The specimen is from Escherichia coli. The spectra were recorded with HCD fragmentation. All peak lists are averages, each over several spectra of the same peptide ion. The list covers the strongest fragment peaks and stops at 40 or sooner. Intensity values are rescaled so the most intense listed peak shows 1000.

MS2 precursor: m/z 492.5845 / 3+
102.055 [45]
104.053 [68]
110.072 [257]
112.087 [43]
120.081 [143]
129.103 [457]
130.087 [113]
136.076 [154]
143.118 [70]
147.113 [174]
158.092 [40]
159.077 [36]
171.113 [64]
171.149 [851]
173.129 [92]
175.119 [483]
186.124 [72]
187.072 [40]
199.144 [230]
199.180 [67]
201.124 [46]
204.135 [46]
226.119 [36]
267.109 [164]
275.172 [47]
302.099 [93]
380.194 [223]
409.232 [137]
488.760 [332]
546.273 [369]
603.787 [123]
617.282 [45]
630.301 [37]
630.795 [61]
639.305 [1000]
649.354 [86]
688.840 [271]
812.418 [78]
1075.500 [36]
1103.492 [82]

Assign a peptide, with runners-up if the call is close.
- VVADDFYTRPHR (99%)

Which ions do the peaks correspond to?
110.072: Imm-H, 112.087: Imm-R-NH3, 120.081: Imm-F, 136.076: Imm-Y, 143.118: int. VA-CO, 158.092: y1-NH3, 159.077: int. AD-CO, 171.113: int. VA, 171.149: a2, 175.119: y1, 187.072: int. AD, 199.144: b2, 302.099: int. ADD, 409.232: y3, 488.760: y7(2+), 546.273: y8(2+), 603.787: y9(2+), 630.301: y10-H2O(2+), 630.795: y10-NH3(2+), 639.305: y10(2+), 649.354: y5-NH3, 688.840: y11(2+), 812.418: y6-NH3

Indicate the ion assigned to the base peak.
m/z 639.305 is due to y10(2+), that is, the last 10 residues (ADDFYTRPHR), charge 2+.

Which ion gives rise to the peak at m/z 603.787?
m/z 603.787 corresponds to y9(2+), i.e. the last 9 residues (DDFYTRPHR), charge 2+.

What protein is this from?
Replicative DNA helicase DnaB (dnaB, P0ACB0), residues 55 to 66.